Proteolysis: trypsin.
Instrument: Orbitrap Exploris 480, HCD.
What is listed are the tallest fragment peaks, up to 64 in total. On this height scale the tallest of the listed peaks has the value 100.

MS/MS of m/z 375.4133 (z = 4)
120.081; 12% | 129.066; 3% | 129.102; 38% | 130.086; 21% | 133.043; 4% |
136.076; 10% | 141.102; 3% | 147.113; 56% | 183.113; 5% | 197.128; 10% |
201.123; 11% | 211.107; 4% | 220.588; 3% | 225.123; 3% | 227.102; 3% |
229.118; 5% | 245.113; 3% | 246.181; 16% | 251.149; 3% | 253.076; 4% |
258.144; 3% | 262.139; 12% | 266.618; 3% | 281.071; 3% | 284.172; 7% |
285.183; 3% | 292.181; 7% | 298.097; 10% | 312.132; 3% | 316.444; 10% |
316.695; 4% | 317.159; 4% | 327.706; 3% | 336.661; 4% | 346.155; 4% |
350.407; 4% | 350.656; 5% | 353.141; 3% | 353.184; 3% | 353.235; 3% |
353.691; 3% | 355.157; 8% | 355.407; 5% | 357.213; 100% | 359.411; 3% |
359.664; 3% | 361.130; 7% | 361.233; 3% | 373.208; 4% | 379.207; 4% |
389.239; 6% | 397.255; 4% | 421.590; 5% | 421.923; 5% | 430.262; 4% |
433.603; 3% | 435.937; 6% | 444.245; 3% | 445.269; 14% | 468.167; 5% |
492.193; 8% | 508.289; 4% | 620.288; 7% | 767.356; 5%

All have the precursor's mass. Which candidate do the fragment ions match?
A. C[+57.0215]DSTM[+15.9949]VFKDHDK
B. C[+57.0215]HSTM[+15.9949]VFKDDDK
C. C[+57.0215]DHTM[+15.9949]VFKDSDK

Answer: B, C[+57.0215]HSTM[+15.9949]VFKDDDK. Matched b and y ions stand at 2 for A, 6 for B and 2 for C.

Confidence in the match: confident, 99%
Explained peaks:
* 120.081 = imm F
* 129.102 = y1-18
* 130.086 = y1-17
* 133.043 = a1
* 147.113 = y1
* 245.113 = y2-17
* 262.139 = y2
* 298.097 = b2
* 359.411 = p-64^4+
* 359.664 = p-64^4+ 13C
* 468.167 = b4-18
* 492.193 = y4
* 620.288 = y5
* 767.356 = y6